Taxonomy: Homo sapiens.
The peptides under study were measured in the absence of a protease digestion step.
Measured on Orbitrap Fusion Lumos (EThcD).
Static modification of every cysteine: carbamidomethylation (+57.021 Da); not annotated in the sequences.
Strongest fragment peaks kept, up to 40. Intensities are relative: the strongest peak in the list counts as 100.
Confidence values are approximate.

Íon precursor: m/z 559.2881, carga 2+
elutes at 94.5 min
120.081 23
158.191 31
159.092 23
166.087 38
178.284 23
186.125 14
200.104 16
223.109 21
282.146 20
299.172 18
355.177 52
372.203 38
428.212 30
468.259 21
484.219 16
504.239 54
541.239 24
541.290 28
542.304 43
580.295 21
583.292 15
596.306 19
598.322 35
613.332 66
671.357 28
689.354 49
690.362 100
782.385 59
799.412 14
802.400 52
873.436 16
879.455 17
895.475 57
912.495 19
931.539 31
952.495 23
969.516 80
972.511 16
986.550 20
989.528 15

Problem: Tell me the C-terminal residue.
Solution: Phenylalanine, F.

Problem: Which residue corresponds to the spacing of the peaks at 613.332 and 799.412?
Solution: Subtraction gives 186.080, which matches the residue mass of tryptophan (W) (186.079).

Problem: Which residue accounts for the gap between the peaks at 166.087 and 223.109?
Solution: The gap equals 57.022 and corresponds to glycine (G), which has a residue mass of 57.021.

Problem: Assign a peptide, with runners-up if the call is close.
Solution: EVAQPAWLGF (prob. 0.99)

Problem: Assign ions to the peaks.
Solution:
  120.081 imm(F)
  159.092 imm(W)
  166.087 y1
  200.104 int(AQ)
  223.109 y2
  282.146 b3-H2O
  299.172 int(VAQ)
  355.177 int(PAW)
  428.212 b4
  468.259 int(PAWL)
  541.290 c5-H
  596.306 b6
  613.332 c6
  690.362 y6
  782.385 b7
  799.412 c7
  802.400 z7
  873.436 z8
  895.475 b8
  912.495 c8
  952.495 b9
  969.516 c9
  972.511 z9

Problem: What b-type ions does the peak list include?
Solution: b4, b6, b7, b8 and b9.